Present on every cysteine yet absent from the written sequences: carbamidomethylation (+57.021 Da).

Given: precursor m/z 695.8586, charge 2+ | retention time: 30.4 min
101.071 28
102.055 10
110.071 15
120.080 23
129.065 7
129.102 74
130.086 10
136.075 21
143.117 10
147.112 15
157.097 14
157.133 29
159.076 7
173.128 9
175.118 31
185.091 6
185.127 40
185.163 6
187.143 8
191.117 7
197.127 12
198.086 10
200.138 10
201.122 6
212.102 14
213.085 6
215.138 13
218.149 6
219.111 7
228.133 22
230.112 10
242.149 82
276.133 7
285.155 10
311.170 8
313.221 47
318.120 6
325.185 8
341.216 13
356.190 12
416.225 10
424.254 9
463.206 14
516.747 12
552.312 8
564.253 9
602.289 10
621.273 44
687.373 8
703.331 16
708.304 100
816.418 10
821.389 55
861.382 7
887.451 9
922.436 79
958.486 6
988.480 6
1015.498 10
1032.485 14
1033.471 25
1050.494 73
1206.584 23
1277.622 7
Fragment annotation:
* 101.071 = imm. Q
* 129.065 = int. AG
* 129.102 = int. GV-CO
* 157.097 = int. GV
* 157.133 = a2
* 159.076 = int. GT
* 173.128 = int. LS-CO
* 175.118 = y1
* 185.127 = b2
* 187.143 = int. TL-CO
* 197.127 = int. TL-H2O
* 200.138 = int. VQ-CO
* 201.122 = int. LS
* 212.102 = int. QT-H2O
* 215.138 = int. TL
* 228.133 = int. VQ
* 230.112 = int. QT
* 242.149 = b3
* 285.155 = int. GVQ
* 313.221 = a4
* 318.120 = y2-NH3
* 341.216 = b4
* 356.190 = int. AGVQ
* 463.206 = y4
* 516.747 = y10-H2O++
* 552.312 = b6-H2O
* 564.253 = y5
* 621.273 = y6
* 708.304 = y7
* 821.389 = y8
* 922.436 = y9
* 1032.485 = y10-H2O
* 1033.471 = y10-NH3
* 1050.494 = y10
* 1206.584 = y12
* 1277.622 = y13
Putative peptide: IAGVQTLSGTGACR
Probability: 0.99
PTMs: only the fixed ones
Molecular formula: C56H99N19O20S
Mass error: -0.6 ppm
Backbone bonds with an ion: 11 of 13
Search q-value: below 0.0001
Protein's organism: Phaeodactylum tricornutum

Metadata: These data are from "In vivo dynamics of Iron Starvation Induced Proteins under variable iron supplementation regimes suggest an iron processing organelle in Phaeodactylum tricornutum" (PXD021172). Material from Phaeodactylum tricornutum was analysed. Experimental condition: material: cells. Proteolytic enzyme: trypsin. MS/MS acquired on Q Exactive Plus.